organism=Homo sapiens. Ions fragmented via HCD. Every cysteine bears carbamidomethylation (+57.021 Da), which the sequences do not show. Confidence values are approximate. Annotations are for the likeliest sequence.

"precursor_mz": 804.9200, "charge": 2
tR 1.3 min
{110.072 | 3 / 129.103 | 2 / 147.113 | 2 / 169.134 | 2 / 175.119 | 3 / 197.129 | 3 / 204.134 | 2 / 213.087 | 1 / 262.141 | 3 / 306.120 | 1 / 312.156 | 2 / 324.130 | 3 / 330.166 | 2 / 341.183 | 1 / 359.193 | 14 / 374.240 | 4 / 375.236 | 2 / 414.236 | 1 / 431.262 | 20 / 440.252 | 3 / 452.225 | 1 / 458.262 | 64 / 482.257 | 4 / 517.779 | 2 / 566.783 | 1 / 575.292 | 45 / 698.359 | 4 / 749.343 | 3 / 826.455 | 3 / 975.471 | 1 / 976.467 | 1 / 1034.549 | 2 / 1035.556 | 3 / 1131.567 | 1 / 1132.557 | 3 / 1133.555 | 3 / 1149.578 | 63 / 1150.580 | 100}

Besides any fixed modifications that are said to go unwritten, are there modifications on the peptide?
Negative.

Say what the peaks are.
ion	m/z
y1+	175.12
y6+	698.36
y7+	826.46
y8++	482.26
y9+	1034.55
y9++	517.78
y10+	1149.58
y10++	575.29
y10-H2O+	1131.57
y10-NH3+	1132.56
y10-NH3++	566.78
int. DAH	324.13
int. DAHK	452.23
immonium H	110.07
y10-NH3+ M+1	1133.56

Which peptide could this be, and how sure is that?
FRRDAHKSEVAHR
Confidence: 0.90

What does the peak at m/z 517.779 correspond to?
The peak at m/z 517.779 belongs to y9++, i.e. the last 9 residues (AHKSEVAHR), charge 2+.

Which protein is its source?
Albumin (ALB, P02768), residues 22 to 34.